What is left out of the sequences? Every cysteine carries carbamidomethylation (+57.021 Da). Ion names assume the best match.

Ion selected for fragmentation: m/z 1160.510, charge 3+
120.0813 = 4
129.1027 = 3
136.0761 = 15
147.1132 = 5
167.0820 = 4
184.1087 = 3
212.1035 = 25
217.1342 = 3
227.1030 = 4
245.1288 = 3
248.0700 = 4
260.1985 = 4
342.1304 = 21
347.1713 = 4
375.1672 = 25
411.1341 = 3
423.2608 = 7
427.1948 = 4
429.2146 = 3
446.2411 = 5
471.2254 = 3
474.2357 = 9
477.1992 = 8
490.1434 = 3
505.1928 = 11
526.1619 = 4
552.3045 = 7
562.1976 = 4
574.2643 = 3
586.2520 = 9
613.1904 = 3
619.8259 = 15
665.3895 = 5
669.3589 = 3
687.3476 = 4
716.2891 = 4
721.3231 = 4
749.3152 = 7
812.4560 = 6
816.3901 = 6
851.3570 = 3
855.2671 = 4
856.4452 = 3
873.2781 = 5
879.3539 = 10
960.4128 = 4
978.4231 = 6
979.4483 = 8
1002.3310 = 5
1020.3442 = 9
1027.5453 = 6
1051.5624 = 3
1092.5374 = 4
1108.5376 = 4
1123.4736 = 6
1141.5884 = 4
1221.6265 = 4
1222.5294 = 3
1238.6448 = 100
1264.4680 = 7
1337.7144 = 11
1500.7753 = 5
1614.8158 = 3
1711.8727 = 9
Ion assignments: 147.1132 -> y1+, 260.1985 -> y2+, 423.2608 -> y3+, 552.3045 -> y4+, 665.3895 -> y5+, 812.4560 -> y6+, 1027.5453 -> y8+, 1141.5884 -> y9+, 1238.6448 -> y10+, 619.8259 -> y10++, 1337.7144 -> y11+, 669.3589 -> y11++, 1500.7753 -> y12+, 1614.8158 -> y13+, 1711.8727 -> y14+, 856.4452 -> y14++, 1108.5376 -> y18++, 873.2781 -> b7+, 1020.3442 -> b8+, 1264.4680 -> b10+, 129.1027 -> y1-H2O+, 1221.6265 -> y10-NH3+, 490.1434 -> b4-H2O+, 855.2671 -> b7-H2O+, 1002.3310 -> b8-H2O+, 184.1087 -> internal-PN-CO, 212.1035 -> internal-PN, 217.1342 -> internal-FP-CO, 227.1030 -> internal-PE, 245.1288 -> internal-FP, 248.0700 -> internal-SC, 342.1304 -> internal-PED, 375.1672 -> internal-YPN, 411.1341 -> internal-SCY, 427.1948 -> internal-PNSQ, 471.2254 -> internal-PFPE, 474.2357 -> internal-PNYV, 505.1928 -> internal-PEDY, 526.1619 -> internal-CYSD, 574.2643 -> internal-PNSQF, 586.2520 -> internal-PFPED, 687.3476 -> internal-PNSQFL, 716.2891 -> internal-PEDYPN, 749.3152 -> internal-PFPEDY, 120.0813 -> Imm-F, 136.0761 -> Imm-Y
Proposed peptide: EMSCYSDFPFPEDYPNYVPNSQFLEYLK
Conf.: confident
Close rivals: none
Formula: C161H219N33O50S2 | Intensity explained: 82% | Bond coverage: 16 of 27 | Taxon: Homo sapiens | Observed mass: 3478.508 Da | Order not fixed by the main ion series: E1-D7, P9-F10, P11-Y14, S21-Q22

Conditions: Sample origin: Homo sapiens. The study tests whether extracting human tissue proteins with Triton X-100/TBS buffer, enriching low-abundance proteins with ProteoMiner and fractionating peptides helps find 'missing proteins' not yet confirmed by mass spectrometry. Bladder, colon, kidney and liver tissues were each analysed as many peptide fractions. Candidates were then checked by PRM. Sample details: material: kidney tissue; method: LC-MS/MS, Q Exactive HF. Digest: trypsin. The spectra were recorded with HCD fragmentation.